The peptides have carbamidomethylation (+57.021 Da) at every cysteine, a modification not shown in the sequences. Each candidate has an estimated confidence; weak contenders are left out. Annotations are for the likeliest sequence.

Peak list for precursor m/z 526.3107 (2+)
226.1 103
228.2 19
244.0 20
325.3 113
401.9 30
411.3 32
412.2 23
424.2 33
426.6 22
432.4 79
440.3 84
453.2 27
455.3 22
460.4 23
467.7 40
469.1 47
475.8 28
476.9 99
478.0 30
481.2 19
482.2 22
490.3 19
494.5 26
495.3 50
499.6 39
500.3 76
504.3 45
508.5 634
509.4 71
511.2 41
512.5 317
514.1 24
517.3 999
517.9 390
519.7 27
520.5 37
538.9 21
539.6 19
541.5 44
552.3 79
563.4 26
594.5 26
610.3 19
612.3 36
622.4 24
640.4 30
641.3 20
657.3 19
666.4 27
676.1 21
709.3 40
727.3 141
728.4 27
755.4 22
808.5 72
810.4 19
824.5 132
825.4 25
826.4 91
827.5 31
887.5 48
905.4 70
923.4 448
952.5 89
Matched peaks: 226.1 = y2-H2O, 424.2 = b4-H2O, 517.3 = precursor-H2O++, 622.4 = b6-H2O, 640.4 = b6, 887.5 = b9-H2O, 905.4 = b9
Peptide: IP(ox)AK(ox)TPPAPK, probability 0.50 / IPAK(ox)TP(ox)PAPK, probability 0.10 / other, probability 0.40
Positional isomers that this scan does not fully resolve.
Measured neutral mass: 1050.607 Da

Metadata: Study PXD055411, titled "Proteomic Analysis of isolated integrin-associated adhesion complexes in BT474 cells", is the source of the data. The analysed material came from Homo sapiens. Recorded for this sample: strain: BT474; material: isolated integrin-associated adhesion complexes. Instrument = LTQ FT. Low-resolution MS/MS; allow 0.5 m/z on fragment masses.